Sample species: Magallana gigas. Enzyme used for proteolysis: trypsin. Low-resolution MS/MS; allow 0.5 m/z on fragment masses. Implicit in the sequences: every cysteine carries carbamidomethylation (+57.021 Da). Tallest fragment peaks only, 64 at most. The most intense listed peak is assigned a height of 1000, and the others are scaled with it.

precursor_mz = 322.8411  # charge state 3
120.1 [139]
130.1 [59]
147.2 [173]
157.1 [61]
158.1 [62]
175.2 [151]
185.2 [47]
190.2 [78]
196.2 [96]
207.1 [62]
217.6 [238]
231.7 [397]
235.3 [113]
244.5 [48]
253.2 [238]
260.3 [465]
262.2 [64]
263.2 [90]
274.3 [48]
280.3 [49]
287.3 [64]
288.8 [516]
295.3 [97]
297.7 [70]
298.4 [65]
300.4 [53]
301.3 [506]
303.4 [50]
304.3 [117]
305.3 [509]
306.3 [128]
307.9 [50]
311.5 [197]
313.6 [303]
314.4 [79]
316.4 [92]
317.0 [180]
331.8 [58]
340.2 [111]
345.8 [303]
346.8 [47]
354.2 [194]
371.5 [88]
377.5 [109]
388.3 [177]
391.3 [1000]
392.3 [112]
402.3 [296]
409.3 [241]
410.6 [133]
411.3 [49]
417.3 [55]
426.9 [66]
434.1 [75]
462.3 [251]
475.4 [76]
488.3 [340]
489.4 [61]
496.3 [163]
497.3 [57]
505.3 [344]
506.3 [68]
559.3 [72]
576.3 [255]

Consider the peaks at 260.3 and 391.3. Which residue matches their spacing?
The residue matching the gap of 131.0 is methionine (M), residue mass 131.0.

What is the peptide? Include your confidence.
KDFANMIK
Conf.: 99%

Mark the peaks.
{"120.1": "immonium F", "147.2": "y1", "196.2": "b3(2+) or y3(2+)", "231.7": "b4(2+)", "253.2": "y4(2+)", "260.3": "y2", "288.8": "y5(2+) or b5(2+)", "317.0": "p-18(3+)", "354.2": "b6(2+)", "391.3": "y3", "392.3": "y3 iso1", "462.3": "b4", "505.3": "y4", "506.3": "y4 iso1", "576.3": "y5 or b5"}

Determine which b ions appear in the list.
b4 and b6.

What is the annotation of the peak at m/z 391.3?
The signal at m/z 391.3 corresponds to y3, namely the last 3 residues (MIK), charge 1+.